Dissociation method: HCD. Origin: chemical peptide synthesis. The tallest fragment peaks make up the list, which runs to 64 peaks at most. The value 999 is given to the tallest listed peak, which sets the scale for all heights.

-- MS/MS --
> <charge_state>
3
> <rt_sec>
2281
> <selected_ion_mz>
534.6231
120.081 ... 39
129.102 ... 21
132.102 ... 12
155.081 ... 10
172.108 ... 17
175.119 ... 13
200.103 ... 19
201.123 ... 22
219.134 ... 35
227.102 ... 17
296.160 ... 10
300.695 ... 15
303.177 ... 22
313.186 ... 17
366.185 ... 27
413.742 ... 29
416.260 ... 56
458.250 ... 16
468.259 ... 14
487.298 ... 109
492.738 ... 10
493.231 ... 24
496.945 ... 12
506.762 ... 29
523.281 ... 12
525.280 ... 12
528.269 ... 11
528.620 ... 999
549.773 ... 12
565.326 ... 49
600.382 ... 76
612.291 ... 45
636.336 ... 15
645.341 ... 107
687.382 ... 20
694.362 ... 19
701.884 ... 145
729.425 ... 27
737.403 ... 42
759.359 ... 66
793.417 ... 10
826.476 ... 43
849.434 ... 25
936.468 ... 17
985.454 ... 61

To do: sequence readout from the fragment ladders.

With a charge of 3+, the precursor at m/z 534.6231 amounts to 1600.847 Da as a neutral molecule.

The y ladder begins at 19.018 (water plus a proton) and is read from the C-terminus:
y1 175.119: +156.101 = R
y2 303.177: +128.058 = Q
y3 416.260: +113.083 = L/I
y4 487.298: +71.038 = A
y5 600.382: +113.084 = L/I
y6 729.425: +129.043 = E
y7 826.476: +97.051 = P
From the last y ion up to MH+: 775.38 = an unresolved gap

b ladder as read from the N-terminus, with a proton (1.007) as the base:
b2 200.103: +199.096 = possibly A + Q
b3 313.186: +113.083 = L/I

Given the precursor mass, the b ion at 313.186 and the y ion at 826.476 break bonds that are 463.20 apart: an unresolved gap

So far the sequence reads [199.096 Da]L[463.20 Da]PELALQR, with masses in place of the unread parts. I and L are not distinguished.

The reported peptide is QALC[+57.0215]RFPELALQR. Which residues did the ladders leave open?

The gap of 199.096 is QA, calculated 199.096.
The gap of 463.20 is C[+57.0215]RF, calculated 463.200.
The whole peptide comes to 1600.851 Da, against 1600.847 measured.

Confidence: 99%
Ion assignments:
imm(F)	120.08
a2	172.11
y1	175.12
b2	200.10
internal PE	227.10
b3-NH3	296.16
y5++	300.70
y2	303.18
b3	313.19
y7++	413.74
y3	416.26
y11+++	468.26
y4	487.30
b8-H2O++	492.74
b8-NH3++	493.23
precursor-H2O+++	528.62
b9-NH3++	549.77
y9++	565.33
y5	600.38
b5-NH3	612.29
y10-H2O++	636.34
y10++	645.34
y11++	701.88
y6	729.43
y12++	737.40
b6-NH3	759.36
y7	826.48
b8-NH3	985.45